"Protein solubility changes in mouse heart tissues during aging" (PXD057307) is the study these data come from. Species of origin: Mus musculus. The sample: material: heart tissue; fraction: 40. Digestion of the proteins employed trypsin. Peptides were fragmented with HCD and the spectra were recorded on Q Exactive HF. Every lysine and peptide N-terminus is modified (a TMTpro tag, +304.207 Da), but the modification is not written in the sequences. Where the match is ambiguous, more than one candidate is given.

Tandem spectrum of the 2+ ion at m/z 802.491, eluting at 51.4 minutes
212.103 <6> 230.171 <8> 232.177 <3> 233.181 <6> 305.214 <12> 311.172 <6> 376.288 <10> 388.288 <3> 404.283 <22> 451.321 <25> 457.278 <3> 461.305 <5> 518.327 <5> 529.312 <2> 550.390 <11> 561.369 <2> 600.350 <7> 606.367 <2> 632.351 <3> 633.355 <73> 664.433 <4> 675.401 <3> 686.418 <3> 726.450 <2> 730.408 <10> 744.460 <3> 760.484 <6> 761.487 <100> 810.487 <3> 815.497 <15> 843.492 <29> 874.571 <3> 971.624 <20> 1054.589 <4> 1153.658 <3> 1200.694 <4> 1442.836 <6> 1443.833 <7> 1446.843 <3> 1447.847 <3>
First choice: VGGDPIPNVK (99%)
Monoisotopic mass: 1602.9590 Da
Explained intensity: 83%
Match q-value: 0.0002
Protein: Titin (Ttn, A2ASS6)
Taxon: Mus musculus
Neutral mass: 1602.967 Da
Order taken from the database: none
Interpreted peaks:
- 212.103: int. PN
- 305.214: cleaved tag
- 311.172: int. PNV
- 376.288: a1
- 404.283: b1
- 451.321: y1
- 461.305: b2
- 518.327: b3
- 550.390: y2
- 633.355: b4
- 664.433: y3
- 730.408: b5
- 744.460: y4-17
- 761.487: y4
- 815.497: a6
- 843.492: b6
- 874.571: y5
- 971.624: y6
- 1054.589: b8
- 1153.658: b9
- 1200.694: y9